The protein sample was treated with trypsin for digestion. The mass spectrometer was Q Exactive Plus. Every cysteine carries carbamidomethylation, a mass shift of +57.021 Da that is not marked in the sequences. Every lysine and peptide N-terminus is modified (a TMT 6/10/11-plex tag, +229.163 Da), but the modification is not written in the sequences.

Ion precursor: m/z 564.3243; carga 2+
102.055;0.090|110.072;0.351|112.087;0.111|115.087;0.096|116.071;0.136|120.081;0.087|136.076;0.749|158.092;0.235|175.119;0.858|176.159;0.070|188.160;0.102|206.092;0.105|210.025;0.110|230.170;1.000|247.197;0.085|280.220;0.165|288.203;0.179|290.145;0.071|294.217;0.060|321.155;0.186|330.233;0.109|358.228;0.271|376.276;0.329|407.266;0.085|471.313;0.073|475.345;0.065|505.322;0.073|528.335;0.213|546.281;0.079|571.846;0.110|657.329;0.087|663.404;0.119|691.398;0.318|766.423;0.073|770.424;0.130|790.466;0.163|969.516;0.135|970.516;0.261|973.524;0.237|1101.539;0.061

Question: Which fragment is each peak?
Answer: 112.09 (Imm-R-NH3), 136.08 (Imm-Y), 158.09 (y1-NH3), 175.12 (y1), 230.17 (whole tag), 321.16 (y2-NH3), 330.23 (a1), 358.23 (b1), 471.31 (b2), 528.34 (b3), 663.40 (a4), 691.40 (b4), 770.42 (y6), 790.47 (b5)

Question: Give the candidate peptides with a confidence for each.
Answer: QIGYVYR
Reliability: secure, 99%

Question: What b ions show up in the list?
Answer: b1, b2, b3, b4 and b5.

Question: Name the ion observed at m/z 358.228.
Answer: The identity of the m/z 358.228 peak is b1: the first residue (Q), charge 1+.